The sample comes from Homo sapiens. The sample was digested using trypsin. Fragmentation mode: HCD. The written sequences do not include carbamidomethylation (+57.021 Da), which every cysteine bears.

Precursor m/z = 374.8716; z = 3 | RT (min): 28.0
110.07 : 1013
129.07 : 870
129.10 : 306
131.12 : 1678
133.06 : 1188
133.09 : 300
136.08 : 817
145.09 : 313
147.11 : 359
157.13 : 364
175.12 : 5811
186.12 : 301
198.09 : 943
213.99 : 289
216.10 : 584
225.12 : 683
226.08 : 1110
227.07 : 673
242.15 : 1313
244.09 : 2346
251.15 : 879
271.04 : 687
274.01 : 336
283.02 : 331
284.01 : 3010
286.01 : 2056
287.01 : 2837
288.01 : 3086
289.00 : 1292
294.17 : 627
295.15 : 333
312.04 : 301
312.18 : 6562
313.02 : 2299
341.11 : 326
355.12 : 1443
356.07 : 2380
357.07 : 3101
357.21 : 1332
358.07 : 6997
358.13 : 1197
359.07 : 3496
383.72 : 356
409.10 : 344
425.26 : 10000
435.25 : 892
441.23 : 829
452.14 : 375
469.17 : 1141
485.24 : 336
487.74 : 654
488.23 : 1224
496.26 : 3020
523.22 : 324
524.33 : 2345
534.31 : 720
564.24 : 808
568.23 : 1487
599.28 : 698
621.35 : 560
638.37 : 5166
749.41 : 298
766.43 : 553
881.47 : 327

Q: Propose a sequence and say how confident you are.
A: IQN(deam)QNVIHR
Assignment confidence: 99%
Other contenders: none

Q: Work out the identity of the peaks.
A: 175.12: y1, 312.18: y2, 425.26: y3, 524.33: y4, 638.37: y5, 766.43: y6, 383.72: y6++, 881.47: y7, 441.23: y7++, 242.15: b2, 485.24: b4, 599.28: b5, 294.17: y2-H2O, 295.15: y2-NH3, 621.35: y5-NH3, 749.41: y6-NH3, 225.12: b2-NH3, 110.07: immonium H

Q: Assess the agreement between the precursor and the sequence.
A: The calculated m/z is 374.8720, so the error is -1.1 ppm.

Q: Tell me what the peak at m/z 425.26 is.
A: The ion at m/z 425.26 is y3, corresponding to the last 3 residues (IHR), charge 1+.

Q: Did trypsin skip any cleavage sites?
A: No, none.